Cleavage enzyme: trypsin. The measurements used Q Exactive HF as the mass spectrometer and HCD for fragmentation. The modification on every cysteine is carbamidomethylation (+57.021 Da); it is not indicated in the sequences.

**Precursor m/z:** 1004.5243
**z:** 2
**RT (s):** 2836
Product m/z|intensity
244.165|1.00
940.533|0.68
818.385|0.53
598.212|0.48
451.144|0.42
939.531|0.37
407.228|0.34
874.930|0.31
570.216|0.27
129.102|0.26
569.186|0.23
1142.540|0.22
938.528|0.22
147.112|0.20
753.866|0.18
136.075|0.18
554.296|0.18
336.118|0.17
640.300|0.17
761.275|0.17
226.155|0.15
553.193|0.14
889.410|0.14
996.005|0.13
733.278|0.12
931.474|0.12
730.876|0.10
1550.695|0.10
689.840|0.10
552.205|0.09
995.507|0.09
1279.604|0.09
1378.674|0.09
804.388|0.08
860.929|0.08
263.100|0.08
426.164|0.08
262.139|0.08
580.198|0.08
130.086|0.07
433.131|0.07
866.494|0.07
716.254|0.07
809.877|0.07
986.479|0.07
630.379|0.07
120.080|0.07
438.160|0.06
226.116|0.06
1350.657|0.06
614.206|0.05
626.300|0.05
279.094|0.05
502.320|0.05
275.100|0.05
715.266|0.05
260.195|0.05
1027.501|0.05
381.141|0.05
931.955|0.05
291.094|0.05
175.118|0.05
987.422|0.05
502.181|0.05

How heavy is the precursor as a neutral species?
2007.034 Da, calculated as (m/z − 1.00728) × 2.

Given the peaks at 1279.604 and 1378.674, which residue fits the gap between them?
They sit 99.070 apart, and that matches valine (V) (residue mass 99.068).

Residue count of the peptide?
17 residues.

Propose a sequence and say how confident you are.
1. RLEQNLSGEDHVQELLK (0.99)

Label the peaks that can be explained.
129.10 (y1-H2O), 130.09 (y1-NH3), 147.11 (y1), 260.20 (y2), 502.32 (y4), 630.38 (y5), 640.30 (b11++), 689.84 (b12++), 753.87 (b13++), 809.88 (b14-NH3++), 818.39 (b14++), 860.93 (y15-H2O++), 866.49 (y7), 874.93 (b15++), 931.47 (b16++), 995.51 (precursor-H2O++), 996.01 (precursor-NH3++), 1027.50 (b9), 1142.54 (b10), 1279.60 (b11), 1378.67 (b12)

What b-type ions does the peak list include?
b9, b10, b11, b12, b13, b14, b15 and b16.

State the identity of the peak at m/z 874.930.
Peak at m/z 874.930, assigned b15++: the first 15 residues (RLEQNLSGEDHVQEL), charge 2+.

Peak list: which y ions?
y1, y2, y4, y5 and y7.